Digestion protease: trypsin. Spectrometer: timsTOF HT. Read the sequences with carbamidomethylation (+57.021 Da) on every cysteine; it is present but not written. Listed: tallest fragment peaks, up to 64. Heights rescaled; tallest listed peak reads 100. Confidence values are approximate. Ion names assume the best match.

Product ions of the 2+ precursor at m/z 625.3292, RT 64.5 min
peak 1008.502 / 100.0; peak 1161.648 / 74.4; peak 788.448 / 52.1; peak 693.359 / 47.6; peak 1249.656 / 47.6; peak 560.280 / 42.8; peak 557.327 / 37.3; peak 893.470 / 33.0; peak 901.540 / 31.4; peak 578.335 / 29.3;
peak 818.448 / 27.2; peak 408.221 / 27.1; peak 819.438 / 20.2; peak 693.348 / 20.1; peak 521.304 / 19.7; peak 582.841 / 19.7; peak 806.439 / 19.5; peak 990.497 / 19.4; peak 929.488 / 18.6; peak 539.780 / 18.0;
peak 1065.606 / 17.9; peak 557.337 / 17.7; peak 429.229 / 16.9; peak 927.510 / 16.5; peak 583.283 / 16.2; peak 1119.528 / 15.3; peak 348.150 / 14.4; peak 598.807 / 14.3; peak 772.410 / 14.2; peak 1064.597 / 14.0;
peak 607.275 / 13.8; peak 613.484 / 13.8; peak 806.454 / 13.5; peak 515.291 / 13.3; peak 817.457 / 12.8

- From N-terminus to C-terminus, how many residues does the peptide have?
  Its length is 12 residues.

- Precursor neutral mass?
  1248.644 Da, which is the difference m/z − 1.00728 multiplied by 2.

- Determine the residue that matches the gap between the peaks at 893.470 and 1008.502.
  Subtraction gives 115.032, which matches the residue mass of aspartate (D) (115.027).

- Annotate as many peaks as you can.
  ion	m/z
y4	408.221
y5	521.304
y11-NH3 2+	560.280
y6	578.335
y7	693.359
y8	806.439
y9	893.470
y10-H2O	990.497
y10	1008.502
y11-NH3	1119.528

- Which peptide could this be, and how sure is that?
  * LQDSLN(+0.98)GLFGGK | confident

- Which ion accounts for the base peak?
  It is y10 at m/z 1008.502: the last 10 residues (DSLNGLFGGK), charge 1+.

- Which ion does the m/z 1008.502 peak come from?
  The m/z 1008.502 peak is y10, meaning the last 10 residues (DSLNGLFGGK), charge 1+.

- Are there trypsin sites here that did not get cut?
  Missed cleavages: none.

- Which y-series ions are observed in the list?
  y4, y5, y6, y7, y8, y9 and y10.